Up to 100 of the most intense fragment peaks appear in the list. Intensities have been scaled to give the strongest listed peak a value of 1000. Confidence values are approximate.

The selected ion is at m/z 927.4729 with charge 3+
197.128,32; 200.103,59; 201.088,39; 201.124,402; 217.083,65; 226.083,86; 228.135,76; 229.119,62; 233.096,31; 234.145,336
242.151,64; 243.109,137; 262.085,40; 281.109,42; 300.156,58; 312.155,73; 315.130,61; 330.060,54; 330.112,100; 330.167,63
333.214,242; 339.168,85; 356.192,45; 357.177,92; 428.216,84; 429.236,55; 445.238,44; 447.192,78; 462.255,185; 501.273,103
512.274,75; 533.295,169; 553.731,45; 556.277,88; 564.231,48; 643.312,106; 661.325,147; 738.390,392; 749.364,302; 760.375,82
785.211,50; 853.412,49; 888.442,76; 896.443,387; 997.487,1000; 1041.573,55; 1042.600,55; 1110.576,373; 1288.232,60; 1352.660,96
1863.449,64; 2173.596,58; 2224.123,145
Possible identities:
- SLLDTMVQLDAQINQLTFSEAEVSK (confidence 99%)
Modifications: none; Elemental formula: C120H198N30O43S; Matched intensity: 74%; Backbone bonds with an ion: 13 of 24; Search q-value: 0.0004; Neutral mass: 2779.397 Da
Annotated peaks:
234.145 y2
333.214 y3
462.255 y4
533.295 y5
749.364 y7
896.443 y8
997.487 y9
1110.576 y10
1352.660 y12
201.124 b2
429.236 b4
661.325 b6
888.442 b8
512.274 b5-18
643.312 b6-18
200.103 internal AQ
201.088 internal EA
217.083 internal DT
228.135 internal VQ
229.119 internal LD
233.096 internal TM
242.151 internal QL
243.109 internal NQ
300.156 internal LDA
312.155 internal LDT-18
315.130 internal DAQ
330.167 internal LDT
356.192 internal QIN
357.177 internal QLD
428.216 internal QLDA
447.192 internal DTMV

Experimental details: Peptides were produced with trypsin as the protease.